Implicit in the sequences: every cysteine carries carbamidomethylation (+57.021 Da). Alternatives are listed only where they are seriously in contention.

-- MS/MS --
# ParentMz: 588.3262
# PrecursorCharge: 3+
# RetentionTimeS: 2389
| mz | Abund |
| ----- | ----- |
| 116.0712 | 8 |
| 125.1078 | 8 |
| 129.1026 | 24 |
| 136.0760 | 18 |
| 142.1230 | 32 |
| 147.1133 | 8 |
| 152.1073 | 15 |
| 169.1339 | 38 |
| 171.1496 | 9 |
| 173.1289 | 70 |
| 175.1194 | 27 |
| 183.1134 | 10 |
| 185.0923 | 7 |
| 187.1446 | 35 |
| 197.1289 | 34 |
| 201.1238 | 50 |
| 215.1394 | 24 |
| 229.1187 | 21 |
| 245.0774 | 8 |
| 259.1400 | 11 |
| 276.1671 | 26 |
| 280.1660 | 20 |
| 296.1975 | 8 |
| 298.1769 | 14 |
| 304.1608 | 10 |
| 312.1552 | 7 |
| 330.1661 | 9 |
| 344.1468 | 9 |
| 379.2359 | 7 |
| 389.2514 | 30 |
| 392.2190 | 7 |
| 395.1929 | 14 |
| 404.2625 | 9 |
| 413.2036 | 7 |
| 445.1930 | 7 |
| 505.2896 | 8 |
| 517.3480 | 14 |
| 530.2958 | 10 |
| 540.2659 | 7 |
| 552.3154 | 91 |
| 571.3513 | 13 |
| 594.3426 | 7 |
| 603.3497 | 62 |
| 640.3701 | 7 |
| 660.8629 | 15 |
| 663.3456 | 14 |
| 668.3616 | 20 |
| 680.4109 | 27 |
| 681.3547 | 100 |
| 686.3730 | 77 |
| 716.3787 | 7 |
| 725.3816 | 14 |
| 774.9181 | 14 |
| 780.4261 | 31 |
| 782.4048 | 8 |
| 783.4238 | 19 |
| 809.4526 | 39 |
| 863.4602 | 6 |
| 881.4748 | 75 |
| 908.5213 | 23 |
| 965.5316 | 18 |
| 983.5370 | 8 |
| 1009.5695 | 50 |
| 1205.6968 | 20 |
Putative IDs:
  KLTVEDPVTVEYITR: secure, 99%
Modifications: none
Molecular formula: C79H131N19O26
Calculated monoisotopic mass: 1761.9513 Da
Explained intensity: 67%
Backbone bonds with an ion: 10 of 14
Source protein: Proteasome subunit alpha-type 8 (PSMA8, Q8TAA3)
Residues: 103-117
Precursor neutral mass: 1761.957 Da
Residues whose order the peaks leave open: K1-E5
Assigned peaks: 681.3547 (y5+) | 552.3154 (y4+) | 686.3730 (b6+) | 881.4748 (y7+) | 173.1289 (int(TV-CO)) | 201.1238 (int(TV)) | 169.1339 (int(PV-CO)) | 187.1446 (int(LT-CO)) | 197.1289 (int(PV)) | 780.4261 (y6+) | 389.2514 (y3+) | 175.1194 (y1+) | 276.1671 (y2+) | 215.1394 (int(LT)) | 229.1187 (int(VE)) | 668.3616 (b6-H2O+) | 280.1660 (int(PVT-H2O)) | 783.4238 (b7+) | 136.0760 (Y immonium) | 965.5316 (b9-H2O+) | 663.3456 (y5-H2O+) | 298.1769 (int(PVT)) | 571.3513 (b5+) | 259.1400 (y2-NH3+) | 183.1134 (int(TV-H2O)) | 530.2958 (y9-H2O++) | 344.1468 (int(VED)) | 330.1661 (int(TVE)) | 245.0774 (int(ED)) | 983.5370 (b9+) | 445.1930 (int(TVED)) | 413.2036 (int(DPVT)) | 312.1552 (int(DPV)) | 392.2190 (b7++) | 863.4602 (y7-H2O+)

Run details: The analysed material came from Homo sapiens. The fragmentation method was HCD.